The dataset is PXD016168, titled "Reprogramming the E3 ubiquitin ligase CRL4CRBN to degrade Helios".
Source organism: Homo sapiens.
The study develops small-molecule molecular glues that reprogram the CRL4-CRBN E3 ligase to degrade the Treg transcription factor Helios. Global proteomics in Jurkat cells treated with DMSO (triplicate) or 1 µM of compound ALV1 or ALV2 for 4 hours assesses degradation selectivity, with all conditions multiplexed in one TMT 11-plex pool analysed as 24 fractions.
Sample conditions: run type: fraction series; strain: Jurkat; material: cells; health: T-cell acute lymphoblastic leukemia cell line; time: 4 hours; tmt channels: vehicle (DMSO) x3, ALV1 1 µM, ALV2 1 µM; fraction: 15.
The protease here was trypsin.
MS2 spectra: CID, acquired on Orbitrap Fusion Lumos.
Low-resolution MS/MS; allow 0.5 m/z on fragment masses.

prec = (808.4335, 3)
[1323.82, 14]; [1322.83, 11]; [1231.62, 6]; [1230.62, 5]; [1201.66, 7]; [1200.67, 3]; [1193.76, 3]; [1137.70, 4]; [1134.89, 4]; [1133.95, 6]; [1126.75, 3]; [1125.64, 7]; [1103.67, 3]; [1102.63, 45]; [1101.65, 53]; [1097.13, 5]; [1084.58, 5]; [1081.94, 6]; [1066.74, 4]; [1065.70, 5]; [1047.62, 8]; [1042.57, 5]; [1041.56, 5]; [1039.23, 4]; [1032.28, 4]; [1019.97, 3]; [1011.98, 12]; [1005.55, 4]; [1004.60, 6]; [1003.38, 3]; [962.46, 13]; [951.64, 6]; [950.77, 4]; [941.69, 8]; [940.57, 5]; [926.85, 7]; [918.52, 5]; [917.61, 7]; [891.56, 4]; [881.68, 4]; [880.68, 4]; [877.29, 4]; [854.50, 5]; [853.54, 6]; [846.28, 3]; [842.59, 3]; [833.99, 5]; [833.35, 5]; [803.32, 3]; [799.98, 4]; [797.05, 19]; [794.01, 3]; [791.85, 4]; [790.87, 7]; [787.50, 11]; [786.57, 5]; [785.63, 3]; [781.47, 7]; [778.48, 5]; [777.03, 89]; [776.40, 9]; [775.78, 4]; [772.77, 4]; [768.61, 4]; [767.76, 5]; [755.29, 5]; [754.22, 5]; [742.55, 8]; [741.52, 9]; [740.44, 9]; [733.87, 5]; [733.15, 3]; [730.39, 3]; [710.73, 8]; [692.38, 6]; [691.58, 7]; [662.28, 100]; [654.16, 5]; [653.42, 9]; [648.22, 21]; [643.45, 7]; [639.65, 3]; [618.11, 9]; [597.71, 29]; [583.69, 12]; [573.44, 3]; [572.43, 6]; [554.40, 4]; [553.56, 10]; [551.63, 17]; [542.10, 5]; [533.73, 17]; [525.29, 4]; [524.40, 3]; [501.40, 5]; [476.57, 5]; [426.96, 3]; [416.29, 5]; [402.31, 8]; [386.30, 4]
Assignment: [+229.1629]-RPLQGVANQEPSNC[+57.0215]AAVAVGR (99%)
Elemental formula: C98[13C]4H172N33[15N]O32S | Calculated monoisotopic mass: 2422.2702 Da | Mass error: +3.5 ppm | Explained intensity: 39% | Bond coverage: 12 of 20 | Species: Homo sapiens | Stretches of unproven order: P2-G5, S12-C14, A18-R21
Identified fragments:
* 501.40 = y5
* 572.43 = y6
* 643.45 = y7
* 1004.60 = y10
* 1101.65 = y11
* 551.63 = y11++
* 1230.62 = y12
* 386.30 = b1
* 781.47 = b5
* 880.68 = b6
* 951.64 = b7
* 1065.70 = b8
* 533.73 = b8++
* 1193.76 = b9
* 597.71 = b9++
* 1322.83 = b10
* 662.28 = b10++
* 1011.98 = b17++
* 573.44 = y6 M+1
* 1005.55 = y10 M+1
* 1066.74 = b8 M+1
* 1102.63 = y11 M+1